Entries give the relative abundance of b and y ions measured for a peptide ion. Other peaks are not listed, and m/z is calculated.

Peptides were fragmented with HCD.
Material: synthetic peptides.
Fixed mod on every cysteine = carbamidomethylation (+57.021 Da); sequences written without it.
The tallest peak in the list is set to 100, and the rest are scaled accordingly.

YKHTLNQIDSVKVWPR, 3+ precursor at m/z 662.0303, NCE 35
175.119 | 32 <y1>
272.172 | 54 <y2>
292.166 | 28 <b2>
343.211 | 28 <y5^2>
379.203 | 2 <b6^2>
392.745 | 5 <y6^2>
429.224 | 11 <b3>
436.261 | 17 <y7^2>
443.233 | 13 <b7^2>
458.251 | 77 <y3>
493.775 | 12 <y8^2>
499.775 | 3 <b8^2>
530.272 | 7 <b4>
550.317 | 7 <y9^2>
557.319 | 100 <y4>
600.804 | 3 <b10^2>
614.346 | 5 <y10^2>
643.356 | 6 <b5>
650.338 | 4 <b11^2>
671.367 | 18 <y11^2>
685.414 | 93 <y5>
727.909 | 13 <y12^2>
757.399 | 5 <b6>
778.433 | 22 <y13^2>
784.483 | 19 <y6>
846.963 | 32 <y14^2>
871.515 | 56 <y7>
885.458 | 12 <b7>
986.542 | 90 <y8>
1099.626 | 28 <y9>
1113.569 | 3 <b9>
1200.601 | 2 <b10>
1227.684 | 9 <y10>
1299.669 | 3 <b11>
1341.727 | 12 <y11>
1454.811 | 9 <y12>
1555.859 | 4 <y13>

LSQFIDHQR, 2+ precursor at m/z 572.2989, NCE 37
175.119 | 40 <y1>
201.123 | 15 <b2>
278.135 | 10 <y4^2>
303.178 | 22 <y2>
329.182 | 8 <b3>
408.212 | 8 <y6^2>
440.236 | 100 <y3>
515.757 | 11 <y8^2>
555.263 | 68 <y4>
668.347 | 67 <y5>
815.416 | 94 <y6>
943.474 | 13 <y7>
1030.506 | 23 <y8>

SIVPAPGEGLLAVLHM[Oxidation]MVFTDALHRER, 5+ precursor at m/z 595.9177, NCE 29
175.119 | 4 <y1>
201.123 | 77 <b2>
300.192 | 29 <b3>
391.225 | 19 <y6^2>
397.245 | 3 <b4>
468.282 | 7 <b5>
499.262 | 3 <y8^2>
553.601 | 19 <y13^3>
572.797 | 2 <y9^2>
591.296 | 22 <y14^3>
622.331 | 16 <y10^2>
624.319 | 36 <y15^3>
647.998 | 100 <y16^3>
685.692 | 85 <y17^3>
723.387 | 9 <y18^3>
742.394 | 27 <y19^3>
751.398 | 4 <b8>
761.369 | 14 <y12^2>
781.443 | 4 <y6>
785.408 | 5 <y20^3>
804.416 | 11 <y21^3>
808.420 | 15 <b9>
829.898 | 13 <y13^2>
836.767 | 39 <y22^3>
860.446 | 8 <y23^3>
886.440 | 11 <y14^2>
921.504 | 10 <b10>
935.974 | 5 <y15^2>
971.493 | 7 <y16^2>
1028.035 | 5 <y17^2>

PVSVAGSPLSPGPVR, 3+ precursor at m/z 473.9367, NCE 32
175.119 | 47 <y1>
186.124 | 8 <y3^2>
197.128 | 100 <b2>
263.161 | 30 <y5^2>
284.160 | 49 <b3>
371.240 | 35 <y3>
383.229 | 11 <b4>
428.262 | 56 <y4>
455.261 | 5 <y9^2>
525.314 | 35 <y5>
598.320 | 10 <b7>
612.341 | 44 <y13^2>
612.346 | 44 <y6>
725.430 | 7 <y7>
822.483 | 35 <y8>
909.515 | 7 <y9>
966.537 | 6 <y10>
1037.574 | 16 <y11>

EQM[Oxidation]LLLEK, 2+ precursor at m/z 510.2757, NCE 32
147.113 | 56 <y1>
258.108 | 11 <b2>
276.155 | 56 <y2>
381.725 | 9 <y6^2>
389.239 | 100 <y3>
405.144 | 5 <b3>
445.754 | 2 <y7^2>
502.324 | 76 <y4>
518.228 | 2 <b4>
615.408 | 51 <y5>
631.312 | 2 <b5>
762.443 | 44 <y6>
890.502 | 1 <y7>

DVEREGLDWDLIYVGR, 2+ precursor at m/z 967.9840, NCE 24
175.119 | 5 <y1>
232.140 | 4 <y2>
331.209 | 3 <y3>
494.272 | 9 <y4>
629.289 | 5 <b5>
720.440 | 52 <y6>
796.415 | 24 <y13^2>
910.471 | 74 <y15^2>
914.421 | 100 <b8>
1021.547 | 78 <y8>
1100.501 | 4 <b9>
1136.573 | 5 <y9>
1215.528 | 36 <b10>

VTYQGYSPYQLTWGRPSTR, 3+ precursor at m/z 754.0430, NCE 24
175.119 | 1 <y1>
201.123 | 13 <b2>
337.191 | 1 <y6^2>
364.187 | 2 <b3>
430.230 | 1 <y7^2>
460.251 | 1 <y4>
480.754 | 1 <y8^2>
492.245 | 5 <b4>
537.296 | 1 <y9^2>
549.267 | 2 <b5>
601.325 | 1 <y10^2>
682.857 | 1 <y11^2>
712.330 | 1 <b6>
731.383 | 25 <y12^2>
774.900 | 33 <y13^2>
799.362 | 1 <b7>
856.431 | 21 <y14^2>
884.942 | 100 <y15^2>
948.971 | 33 <y16^2>
949.465 | 34 <b16^2>
1030.503 | 25 <y17^2>
1081.027 | 6 <y18^2>

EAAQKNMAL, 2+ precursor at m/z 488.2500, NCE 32
132.102 | 100 <y1>
201.087 | 39 <b2>
203.139 | 50 <y2>
272.124 | 6 <b3>
321.664 | 4 <b6^2>
334.180 | 2 <y3>
352.692 | 2 <y6^2>
387.184 | 3 <b7^2>
388.210 | 1 <y7^2>
400.183 | 12 <b4>
448.222 | 2 <y4>
528.278 | 10 <b5>
576.317 | 47 <y5>
642.321 | 31 <b6>
704.376 | 11 <y6>
773.361 | 19 <b7>
775.413 | 22 <y7>
844.398 | 6 <b8>
846.450 | 3 <y8>

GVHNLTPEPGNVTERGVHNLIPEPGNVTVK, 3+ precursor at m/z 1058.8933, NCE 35
147.113 | 20 <y1>
246.181 | 14 <y2>
294.156 | 87 <b3>
347.229 | 30 <y3>
408.199 | 88 <b4>
446.297 | 10 <y4>
521.283 | 71 <b5>
617.362 | 4 <y6>
622.331 | 52 <b6>
714.414 | 93 <y7>
843.457 | 5 <y8>
848.426 | 8 <b8>
940.510 | 100 <y9>
1061.543 | 6 <b20^2>
1118.085 | 9 <b21^2>
1164.127 | 10 <y22^2>
1277.175 | 20 <y24^2>
1280.721 | 5 <y12>

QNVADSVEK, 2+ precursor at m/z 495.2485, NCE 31
147.113 | 22 <y1>
243.109 | 15 <b2>
276.155 | 26 <y2>
342.177 | 4 <b3>
374.198 | 3 <y7^2>
375.224 | 7 <y3>
462.256 | 39 <y4>
577.283 | 57 <y5>
648.320 | 100 <y6>
747.388 | 36 <y7>
861.431 | 11 <y8>

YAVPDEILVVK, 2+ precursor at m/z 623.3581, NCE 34
147.113 | 6 <y1>
235.108 | 100 <b2>
246.181 | 6 <y2>
334.176 | 5 <b3>
345.250 | 7 <y3>
456.774 | 41 <y8^2>
458.334 | 9 <y4>
506.308 | 3 <y9^2>
571.418 | 4 <y5>
700.460 | 8 <y6>
815.487 | 10 <y7>
912.540 | 66 <y8>
1011.608 | 6 <y9>
1082.646 | 3 <y10>

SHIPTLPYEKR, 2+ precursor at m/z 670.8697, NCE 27
175.119 | 2 <y1>
225.098 | 55 <b2>
303.214 | 3 <y2>
338.182 | 68 <b3>
502.282 | 3 <y8^2>
536.283 | 1 <b5>
558.824 | 5 <y9^2>
627.354 | 1 <y10^2>
649.367 | 2 <b6>
692.373 | 5 <y5>
805.457 | 1 <y6>
906.504 | 2 <y7>
1003.557 | 100 <y8>
1038.526 | 1 <b9>
1116.641 | 11 <y9>

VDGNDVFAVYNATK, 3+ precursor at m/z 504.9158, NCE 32
147.113 | 15 <y1>
215.103 | 21 <b2>
248.160 | 3 <y2>
272.124 | 6 <b3>
298.656 | 2 <y5^2>
319.198 | 2 <y3>
348.190 | 2 <y6^2>
386.167 | 18 <b4>
457.243 | 2 <y8^2>
501.194 | 100 <b5>
596.304 | 26 <y5>
600.262 | 29 <b6>
695.372 | 16 <y6>
707.336 | 3 <y13^2>
747.331 | 12 <b7>
766.409 | 18 <y7>
818.368 | 5 <b8>
913.478 | 10 <y8>

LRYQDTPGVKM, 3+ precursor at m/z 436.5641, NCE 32
150.058 | 10 <y1>
266.152 | 34 <y5^2>
270.192 | 24 <b2>
278.153 | 51 <y2>
281.161 | 4 <b4^2>
338.674 | 4 <b5^2>
377.222 | 5 <y3>
389.198 | 6 <b6^2>
433.256 | 11 <b3>
434.243 | 29 <y4>
531.296 | 78 <y5>
561.314 | 23 <b4>
579.817 | 3 <b10^2>
632.344 | 2 <y6>
676.341 | 100 <b5>
777.389 | 14 <b6>